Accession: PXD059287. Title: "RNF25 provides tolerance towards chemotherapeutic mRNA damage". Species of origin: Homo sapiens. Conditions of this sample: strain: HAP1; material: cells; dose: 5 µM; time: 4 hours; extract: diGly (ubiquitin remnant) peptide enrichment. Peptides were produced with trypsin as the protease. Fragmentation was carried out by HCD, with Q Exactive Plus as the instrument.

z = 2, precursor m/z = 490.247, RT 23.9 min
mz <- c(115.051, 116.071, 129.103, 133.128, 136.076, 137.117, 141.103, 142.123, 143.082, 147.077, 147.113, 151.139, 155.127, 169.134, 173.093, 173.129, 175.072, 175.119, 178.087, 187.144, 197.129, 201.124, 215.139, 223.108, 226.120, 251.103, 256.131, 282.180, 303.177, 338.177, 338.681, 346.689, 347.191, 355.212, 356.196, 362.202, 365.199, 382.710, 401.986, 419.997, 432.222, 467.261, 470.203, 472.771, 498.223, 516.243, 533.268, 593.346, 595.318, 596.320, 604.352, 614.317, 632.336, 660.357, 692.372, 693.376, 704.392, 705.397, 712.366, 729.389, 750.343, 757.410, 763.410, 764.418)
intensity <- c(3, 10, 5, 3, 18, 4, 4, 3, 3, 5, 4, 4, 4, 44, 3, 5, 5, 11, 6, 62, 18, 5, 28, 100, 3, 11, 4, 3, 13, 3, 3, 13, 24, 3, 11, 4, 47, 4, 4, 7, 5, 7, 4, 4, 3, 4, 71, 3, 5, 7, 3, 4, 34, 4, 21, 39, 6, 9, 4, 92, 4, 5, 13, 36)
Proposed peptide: SYPVTEQR
Assignment confidence: 99%
PTMs: none | Formula: C42H66N12O15 | Intensity explained: 55% | Bond coverage: 6 of 7 | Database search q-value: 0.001 | Species: Homo sapiens | Observed mass: 978.479 Da | Order not shown by the fragments: S1-Y2
Interpreted peaks:
ion	m/z
a2	223.108
y6	729.389
y4	533.268
y6++	365.199
internal-PV-CO	169.134
y5	632.336
internal-PV	197.129
immonium Y	136.076
y2	303.177
b2	251.103
y1	175.119
y6-H2O++	356.196
y3	432.222
internal-VT	201.124
internal-VT-CO	173.129
y6-NH3	712.366
y4-NH3	516.243